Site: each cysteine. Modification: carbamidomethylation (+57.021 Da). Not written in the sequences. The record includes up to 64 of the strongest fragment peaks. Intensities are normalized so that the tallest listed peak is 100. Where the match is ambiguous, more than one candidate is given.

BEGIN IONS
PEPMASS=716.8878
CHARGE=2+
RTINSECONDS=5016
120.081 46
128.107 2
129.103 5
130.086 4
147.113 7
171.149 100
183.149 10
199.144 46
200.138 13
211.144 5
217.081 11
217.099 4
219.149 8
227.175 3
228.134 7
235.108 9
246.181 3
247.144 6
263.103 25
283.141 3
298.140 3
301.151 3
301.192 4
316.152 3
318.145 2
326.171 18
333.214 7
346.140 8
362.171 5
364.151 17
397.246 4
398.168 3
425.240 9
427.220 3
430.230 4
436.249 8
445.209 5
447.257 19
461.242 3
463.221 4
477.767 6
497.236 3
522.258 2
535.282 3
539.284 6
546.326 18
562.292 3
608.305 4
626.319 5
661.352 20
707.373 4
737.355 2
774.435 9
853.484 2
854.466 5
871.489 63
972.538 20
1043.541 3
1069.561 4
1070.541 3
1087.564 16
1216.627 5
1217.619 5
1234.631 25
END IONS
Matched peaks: 147.113 y1 | 246.181 y2 | 333.214 y3 | 447.257 y4 | 546.326 y5 | 661.352 y6 | 774.435 y7 | 871.489 y8 | 436.249 y8(2+) | 972.538 y9 | 1087.564 y10 | 1234.631 y11 | 199.144 b2 | 461.242 b4 | 562.292 b5 | 129.103 y1-18 | 130.086 y1-17 | 430.230 y4-17 | 853.484 y8-18 | 854.466 y8-17 | 477.767 y9-18(2+) | 1069.561 y10-18 | 1070.541 y10-17 | 535.282 y10-18(2+) | 1216.627 y11-18 | 171.149 a2 | 183.149 internal-PI-28 | 211.144 internal-PI | 217.081 internal-DT | 219.149 internal-VF-28 | 235.108 internal-FD-28 | 247.144 internal-VF | 263.103 internal-FD | 283.141 internal-VNS-18 | 301.151 internal-VNS | 326.171 internal-PID | 346.140 internal-FDT-18 | 362.171 internal-VFD | 364.151 internal-FDT | 425.240 internal-PIDV | 427.220 internal-DTPI | 463.221 internal-VFDT | 539.284 internal-PIDVN | 626.319 internal-PIDVNS | 120.081 Imm-F
First choice: VVFDTPIDVNSVK
Certainty: near certain
Modifications: none
Theoretical neutral mass: 1431.7609 Da
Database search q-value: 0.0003
Order taken from the database: none

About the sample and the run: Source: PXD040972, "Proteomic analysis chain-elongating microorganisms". Recorded for this sample: organism: Clostridium kluyveri-dominated enrichment culture; material: cell pellet; medium: mineral medium. The digest was prepared with trypsin. Spectra from Q Exactive, fragmentation method HCD.